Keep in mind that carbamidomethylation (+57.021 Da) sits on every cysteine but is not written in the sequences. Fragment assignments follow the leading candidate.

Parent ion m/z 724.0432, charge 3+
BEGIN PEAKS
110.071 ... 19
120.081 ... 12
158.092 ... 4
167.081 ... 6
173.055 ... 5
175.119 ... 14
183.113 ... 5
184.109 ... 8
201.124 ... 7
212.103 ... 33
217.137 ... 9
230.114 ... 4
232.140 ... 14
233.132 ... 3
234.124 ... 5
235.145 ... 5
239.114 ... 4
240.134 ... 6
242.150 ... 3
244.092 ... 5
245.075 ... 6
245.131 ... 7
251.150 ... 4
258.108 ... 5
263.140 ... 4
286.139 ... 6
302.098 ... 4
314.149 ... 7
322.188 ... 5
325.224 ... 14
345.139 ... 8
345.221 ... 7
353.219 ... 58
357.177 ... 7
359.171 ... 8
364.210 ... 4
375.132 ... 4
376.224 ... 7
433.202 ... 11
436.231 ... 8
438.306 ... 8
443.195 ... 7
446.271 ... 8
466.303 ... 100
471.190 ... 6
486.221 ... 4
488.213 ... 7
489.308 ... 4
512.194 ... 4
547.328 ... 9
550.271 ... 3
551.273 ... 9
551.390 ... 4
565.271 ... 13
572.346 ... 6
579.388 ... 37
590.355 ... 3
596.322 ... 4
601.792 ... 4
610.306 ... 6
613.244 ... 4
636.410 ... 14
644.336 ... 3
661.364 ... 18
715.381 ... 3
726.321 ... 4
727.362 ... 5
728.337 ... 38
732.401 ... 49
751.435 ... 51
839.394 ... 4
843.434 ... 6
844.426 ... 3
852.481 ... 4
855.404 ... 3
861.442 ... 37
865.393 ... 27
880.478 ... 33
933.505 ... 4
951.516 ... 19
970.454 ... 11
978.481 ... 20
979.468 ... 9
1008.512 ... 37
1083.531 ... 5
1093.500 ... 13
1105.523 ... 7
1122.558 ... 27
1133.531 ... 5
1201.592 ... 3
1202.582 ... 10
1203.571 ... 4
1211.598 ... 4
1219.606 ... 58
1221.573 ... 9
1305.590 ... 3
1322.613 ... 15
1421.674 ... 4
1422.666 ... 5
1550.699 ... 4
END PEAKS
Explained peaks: 120.081 -> imm F, 158.092 -> y1-NH3, 173.055 -> int. GD, 175.119 -> y1, 183.113 -> b2, 184.109 -> int. PN-CO, 212.103 -> int. PN, 232.140 -> y2, 240.134 -> b3, 245.075 -> int. DE, 286.139 -> int. LGD, 302.098 -> int. GDE, 325.224 -> a4, 345.221 -> y3, 353.219 -> b4, 359.171 -> int. PNF, 438.306 -> a5, 446.271 -> y4, 466.303 -> b5, 488.213 -> int. PNFE, 551.390 -> a6, 579.388 -> b6, 601.792 -> y11-NH3^2+, 610.306 -> y11^2+, 636.410 -> b7, 644.336 -> y6-NH3, 661.364 -> y6, 732.401 -> y7, 751.435 -> b8, 843.434 -> y8-H2O, 852.481 -> a9, 861.442 -> y8, 880.478 -> b9, 933.505 -> b10-H2O, 951.516 -> b10, 1008.512 -> y9, 1105.523 -> y10-NH3, 1122.558 -> y10, 1201.592 -> y11-H2O, 1202.582 -> y11-NH3, 1219.606 -> y11
Peptide call: (me2)-PGGLLLGDEAPNFEANTTIGR
Chance of being right: 0.90
Modified residues: dimethylation on the N-terminus; Cleavages seen: 18 of 20; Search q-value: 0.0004; Protein: Peroxiredoxin-6 (Prdx6, O08709); Residues: 2-22; Protein's organism: Mus musculus; Stretches of unproven order: P1-G2, N16-T17

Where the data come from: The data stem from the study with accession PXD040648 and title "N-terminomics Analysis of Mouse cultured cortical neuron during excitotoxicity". Sample organism: Mus musculus. Sample conditions: strain: C57BL/6; material: primary cortical neurons (embryonic, 7 days in vitro); medium: neurobasal medium with B27; extract: N-terminal peptide enrichment (TAILS); fraction: fraction 2. Enzymatic digestion was performed using trypsin. MS2 spectra: HCD, acquired on LTQ Orbitrap.